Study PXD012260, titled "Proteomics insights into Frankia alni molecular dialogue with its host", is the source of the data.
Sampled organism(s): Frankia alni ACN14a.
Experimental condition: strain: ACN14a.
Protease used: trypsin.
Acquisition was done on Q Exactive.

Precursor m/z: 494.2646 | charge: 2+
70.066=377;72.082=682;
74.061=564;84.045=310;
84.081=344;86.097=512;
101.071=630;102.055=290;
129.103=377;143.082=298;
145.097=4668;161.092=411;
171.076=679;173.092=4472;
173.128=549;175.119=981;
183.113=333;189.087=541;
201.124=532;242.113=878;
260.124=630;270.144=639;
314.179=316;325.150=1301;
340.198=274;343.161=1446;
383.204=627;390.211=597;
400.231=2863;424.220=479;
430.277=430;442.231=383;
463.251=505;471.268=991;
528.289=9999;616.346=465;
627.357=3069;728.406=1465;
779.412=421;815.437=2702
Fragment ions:
70.066 imm. P
72.082 imm. V
74.061 a1
145.097 a2
161.092 int ST-CO
171.076 int ST-H2O
173.092 b2
173.128 int TV-CO
175.119 y1
183.113 int TV-H2O
189.087 int ST
201.124 int TV
242.113 b3-H2O
260.124 b3
314.179 y7^2
343.161 b4-H2O
383.204 y4-NH3
400.231 y4
442.231 b5-H2O
471.268 y5
528.289 y6
627.357 y7
728.406 y8
815.437 y9
Peptide call: TASTVGAPAGR (confident)
Molecular formula: C40H70N14O15
Monoisotopic mass: 986.5145 Da
Mass error: +0.1 ppm
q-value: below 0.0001
Source protein: Peptidase (FRAAL6598, Q0RBG5)
Protein positions: 88-98
Taxon: Frankia alni
Order not fixed by the main ion series: T1-A2, P8-G10